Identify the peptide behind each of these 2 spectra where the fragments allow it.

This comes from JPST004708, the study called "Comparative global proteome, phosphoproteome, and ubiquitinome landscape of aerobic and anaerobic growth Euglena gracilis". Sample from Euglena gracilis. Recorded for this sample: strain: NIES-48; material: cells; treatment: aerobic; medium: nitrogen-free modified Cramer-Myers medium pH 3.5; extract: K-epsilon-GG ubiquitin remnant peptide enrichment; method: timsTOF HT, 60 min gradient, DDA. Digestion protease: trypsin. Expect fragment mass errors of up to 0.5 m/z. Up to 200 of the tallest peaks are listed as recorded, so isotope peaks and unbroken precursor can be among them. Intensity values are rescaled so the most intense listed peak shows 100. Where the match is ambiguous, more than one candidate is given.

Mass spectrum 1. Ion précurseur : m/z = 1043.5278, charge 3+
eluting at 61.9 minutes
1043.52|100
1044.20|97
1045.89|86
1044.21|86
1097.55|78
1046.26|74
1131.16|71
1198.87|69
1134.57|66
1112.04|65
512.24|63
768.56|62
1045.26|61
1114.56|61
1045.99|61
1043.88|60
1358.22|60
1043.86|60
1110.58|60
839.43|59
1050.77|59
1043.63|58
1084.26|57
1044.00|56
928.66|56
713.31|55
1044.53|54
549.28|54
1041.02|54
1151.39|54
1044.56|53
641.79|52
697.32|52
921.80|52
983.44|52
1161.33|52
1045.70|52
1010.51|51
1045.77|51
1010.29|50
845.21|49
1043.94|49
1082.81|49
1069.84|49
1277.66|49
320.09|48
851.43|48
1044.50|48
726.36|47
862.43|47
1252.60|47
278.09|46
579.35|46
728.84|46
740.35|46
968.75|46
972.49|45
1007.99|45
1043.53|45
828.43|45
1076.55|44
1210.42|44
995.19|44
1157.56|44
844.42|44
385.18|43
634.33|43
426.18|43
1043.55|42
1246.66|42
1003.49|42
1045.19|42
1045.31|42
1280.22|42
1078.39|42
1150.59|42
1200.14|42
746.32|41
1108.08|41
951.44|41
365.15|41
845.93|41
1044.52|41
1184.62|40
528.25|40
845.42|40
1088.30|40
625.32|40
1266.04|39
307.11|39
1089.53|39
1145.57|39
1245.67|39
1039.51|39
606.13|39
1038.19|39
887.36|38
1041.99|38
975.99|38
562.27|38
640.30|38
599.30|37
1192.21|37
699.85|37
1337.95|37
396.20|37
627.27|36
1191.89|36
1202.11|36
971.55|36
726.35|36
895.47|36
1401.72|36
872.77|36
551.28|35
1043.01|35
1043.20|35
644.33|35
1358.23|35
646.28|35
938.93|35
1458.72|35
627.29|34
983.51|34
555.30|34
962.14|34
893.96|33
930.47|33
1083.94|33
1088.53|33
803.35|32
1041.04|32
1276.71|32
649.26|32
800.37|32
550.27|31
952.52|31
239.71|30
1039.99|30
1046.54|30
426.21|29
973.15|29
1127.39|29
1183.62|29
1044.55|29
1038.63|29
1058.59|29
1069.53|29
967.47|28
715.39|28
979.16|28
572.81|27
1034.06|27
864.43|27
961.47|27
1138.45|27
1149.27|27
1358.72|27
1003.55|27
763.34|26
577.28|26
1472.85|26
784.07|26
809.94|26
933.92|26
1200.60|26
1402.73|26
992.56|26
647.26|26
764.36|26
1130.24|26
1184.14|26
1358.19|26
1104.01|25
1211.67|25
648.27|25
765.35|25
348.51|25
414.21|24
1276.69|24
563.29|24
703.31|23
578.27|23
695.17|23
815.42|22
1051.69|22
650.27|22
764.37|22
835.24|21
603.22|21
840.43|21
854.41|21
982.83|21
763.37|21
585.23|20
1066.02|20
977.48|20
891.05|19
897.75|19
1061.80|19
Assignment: VLNSYWVN[+0.9840]ADAIYKYFEVILVDPMHK
Posterior probability: 0.45
Other possibilities: n/a
Measured neutral mass: 3127.562 Da
Explained peaks: 414.21: b4; 512.24: y4; 577.28: b5; 627.27: y5; 726.36: y6; 763.34: b6; 809.94: y13++; 839.43: y7; 840.43: y7 13C; 862.43: b7; 977.48: b8; 983.51: y16++; 1039.51: b17++; 1041.02: y17++; 1076.55: y18++; 1145.57: b19++ or b10-H2O; 1183.62: y20++; 1202.11: b20++; 1276.71: y21++; 1358.19: y22++ or b23++; 1401.72: y23++; 1458.72: y24++

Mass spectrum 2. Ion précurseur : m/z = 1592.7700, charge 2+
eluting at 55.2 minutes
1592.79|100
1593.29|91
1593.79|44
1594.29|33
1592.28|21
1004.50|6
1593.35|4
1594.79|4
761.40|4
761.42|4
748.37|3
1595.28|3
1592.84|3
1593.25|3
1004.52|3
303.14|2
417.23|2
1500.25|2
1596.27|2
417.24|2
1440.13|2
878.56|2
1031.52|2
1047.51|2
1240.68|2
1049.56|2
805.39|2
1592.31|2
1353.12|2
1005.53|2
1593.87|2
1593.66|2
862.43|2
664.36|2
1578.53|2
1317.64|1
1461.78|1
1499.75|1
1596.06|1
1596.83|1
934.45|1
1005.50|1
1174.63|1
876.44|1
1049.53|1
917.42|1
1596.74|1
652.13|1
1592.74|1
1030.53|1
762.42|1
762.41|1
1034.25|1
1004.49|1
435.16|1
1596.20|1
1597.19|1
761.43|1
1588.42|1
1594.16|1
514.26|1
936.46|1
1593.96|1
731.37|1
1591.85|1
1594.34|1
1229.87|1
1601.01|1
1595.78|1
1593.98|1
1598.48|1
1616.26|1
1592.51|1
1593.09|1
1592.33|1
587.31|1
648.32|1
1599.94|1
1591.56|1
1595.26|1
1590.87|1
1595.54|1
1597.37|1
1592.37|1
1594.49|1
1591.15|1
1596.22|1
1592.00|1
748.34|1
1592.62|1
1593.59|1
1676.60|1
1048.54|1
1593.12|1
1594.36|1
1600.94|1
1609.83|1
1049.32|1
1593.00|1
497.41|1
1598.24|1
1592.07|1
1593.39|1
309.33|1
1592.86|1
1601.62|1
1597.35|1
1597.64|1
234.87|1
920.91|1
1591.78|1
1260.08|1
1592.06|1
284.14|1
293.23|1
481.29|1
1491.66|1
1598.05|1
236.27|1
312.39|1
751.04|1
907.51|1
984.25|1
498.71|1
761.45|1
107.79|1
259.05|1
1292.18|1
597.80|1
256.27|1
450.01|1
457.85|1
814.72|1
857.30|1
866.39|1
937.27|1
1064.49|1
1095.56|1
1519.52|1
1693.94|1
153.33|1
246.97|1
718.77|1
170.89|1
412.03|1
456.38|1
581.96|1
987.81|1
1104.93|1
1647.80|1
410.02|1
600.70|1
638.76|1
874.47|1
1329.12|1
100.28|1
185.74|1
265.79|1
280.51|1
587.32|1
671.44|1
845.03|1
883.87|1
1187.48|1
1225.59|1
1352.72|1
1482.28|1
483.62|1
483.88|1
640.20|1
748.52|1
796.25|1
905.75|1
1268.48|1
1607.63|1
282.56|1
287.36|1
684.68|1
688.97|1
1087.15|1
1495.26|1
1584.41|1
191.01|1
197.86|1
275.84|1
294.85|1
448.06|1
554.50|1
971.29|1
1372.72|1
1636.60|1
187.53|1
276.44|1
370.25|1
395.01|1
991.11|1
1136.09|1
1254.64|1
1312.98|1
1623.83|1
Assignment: SVPSYLTGELPGDYGWDTAGLGADPFTLQR at M+1
Posterior probability: 0.90
Other possibilities: n/a
Measured neutral mass: 3183.525 Da (M+1 peak)
Explained peaks: 284.14: b3; 303.14: y2; 664.36: y5; 748.37: b7; 761.40: y6; 805.39: b8; 876.44: y7; 934.45: b9; 1004.50: y9; 1047.51: b10; 1048.54: b10 13C; 1174.63: y11; 1461.78: y14; 1647.80: y15